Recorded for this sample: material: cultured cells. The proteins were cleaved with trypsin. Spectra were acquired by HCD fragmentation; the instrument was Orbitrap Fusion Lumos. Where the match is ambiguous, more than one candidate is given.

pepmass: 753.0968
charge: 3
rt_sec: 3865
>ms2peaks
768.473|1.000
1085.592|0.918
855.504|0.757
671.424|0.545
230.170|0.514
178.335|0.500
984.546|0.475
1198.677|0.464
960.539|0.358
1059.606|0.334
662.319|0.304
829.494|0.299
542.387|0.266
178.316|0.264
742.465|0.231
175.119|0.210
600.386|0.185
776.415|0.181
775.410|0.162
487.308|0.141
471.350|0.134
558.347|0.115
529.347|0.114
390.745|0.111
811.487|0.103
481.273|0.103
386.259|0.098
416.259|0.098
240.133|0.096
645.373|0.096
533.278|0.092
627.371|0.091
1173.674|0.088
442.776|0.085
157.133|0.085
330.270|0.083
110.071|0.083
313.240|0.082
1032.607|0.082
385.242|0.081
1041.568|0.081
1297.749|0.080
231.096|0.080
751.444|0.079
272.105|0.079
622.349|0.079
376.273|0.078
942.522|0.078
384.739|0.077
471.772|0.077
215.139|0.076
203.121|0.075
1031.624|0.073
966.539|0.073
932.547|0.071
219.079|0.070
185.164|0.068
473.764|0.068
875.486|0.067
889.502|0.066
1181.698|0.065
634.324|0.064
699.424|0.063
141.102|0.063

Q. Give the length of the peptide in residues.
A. Residue count: 19.

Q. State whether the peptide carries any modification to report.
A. Yes. Reportable: a TMT 6/10/11-plex tag on K3.

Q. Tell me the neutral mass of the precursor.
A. Evaluating 3 × (m/z − 1.00728) gives 2256.269 Da.

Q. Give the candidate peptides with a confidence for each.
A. ALK[+229.1629]EASMVITESPAALQLR - confident, 99%

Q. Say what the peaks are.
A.
y_7 768.473
y_10 1085.592
y_8 855.504
b_4 671.424
cleaved tag 230.170
y_9 984.546
y_11 1198.677
b_7 960.539
b_8 1059.606
b_6 829.494
b_3 542.387
b_5 742.465
y_1 175.119
y_5 600.386
K[+229.1629]E internal 487.308
LK[+229.1629] internal 471.350
K[+229.1629]EA internal 558.347
y_4 529.347
b_6-H2O 811.487
PAALQ internal 481.273
y_3 416.259
PAA internal 240.133
K[+229.1629]EAS internal 645.373
a_2 157.133
y_12 1297.749
TE internal 231.096
y_7-NH3 751.444
b_7-H2O 942.522
y_7 2+ 384.739
b_7-H2O 2+ 471.772
IT internal 215.139
y_9-H2O 966.539
a_7 932.547
SM internal 219.079